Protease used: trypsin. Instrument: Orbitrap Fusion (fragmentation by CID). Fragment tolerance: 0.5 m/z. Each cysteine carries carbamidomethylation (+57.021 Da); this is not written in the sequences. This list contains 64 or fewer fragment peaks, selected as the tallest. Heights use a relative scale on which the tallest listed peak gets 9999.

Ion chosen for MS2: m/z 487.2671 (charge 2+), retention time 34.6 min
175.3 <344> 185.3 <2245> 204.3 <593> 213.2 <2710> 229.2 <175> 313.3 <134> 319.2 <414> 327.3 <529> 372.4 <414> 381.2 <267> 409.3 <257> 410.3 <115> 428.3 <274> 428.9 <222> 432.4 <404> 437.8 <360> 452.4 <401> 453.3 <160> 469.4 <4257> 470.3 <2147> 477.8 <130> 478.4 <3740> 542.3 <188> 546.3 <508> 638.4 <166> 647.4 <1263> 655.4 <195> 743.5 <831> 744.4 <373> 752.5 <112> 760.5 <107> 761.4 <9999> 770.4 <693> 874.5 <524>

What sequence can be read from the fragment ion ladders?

In neutral form, the 2+ precursor at m/z 487.2671 has a mass of 972.520 Da.

Reading the y ions from the C-terminus, with water plus a proton (19.018) as the start:
y2 204.3: +185.3 = maybe A + N, or G + K/Q; order not shown
y3 319.2: +114.9 = D
y4 432.4: +113.2 = L/I
y5 546.3: +113.9 = N
y6 647.4: +101.1 = T
y7 761.4: +114.0 = N
y8 874.5: +113.1 = L/I
MH+ - last y ion: 99.0 = V

The b ladder begins at 1.007 (a proton) and is read from the N-terminus:
b2 213.2: +212.2 = maybe D + P, or L/I + V; order not shown
b3 327.3: +114.1 = N
b4 428.3: +101.0 = T
b5 542.3: +114.0 = N
b6 655.4: +113.1 = L/I
b7 770.4: +115.0 = D
Final b -> MH+ less water: 185.1 = maybe A + N, or G + K/Q; order not shown

These singly charged ions give only part of the sequence: VLNTNLD<gap 185.3>. L is written for L/I.

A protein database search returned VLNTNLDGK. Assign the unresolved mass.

The gap of 185.3 is GK, calculated 185.116.
Peptide mass: 972.524 Da (calculated).

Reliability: 99%
Assigned peaks: 761.4: y7; 478.4: precursor-18^2; 213.2: b2; 185.3: a2; 647.4: y6; 743.5: y7-18; 770.4: b7; 204.3: y2; 327.3: b3; 874.5: y8; 546.3: y5; 319.2: y3; 372.4: y7-18^2; 432.4: y4; 437.8: y8^2; 428.3: b4; 381.2: y7^2; 428.9: y8-18^2; 655.4: b6; 542.3: b5; 638.4: b6-17; 752.5: b7-18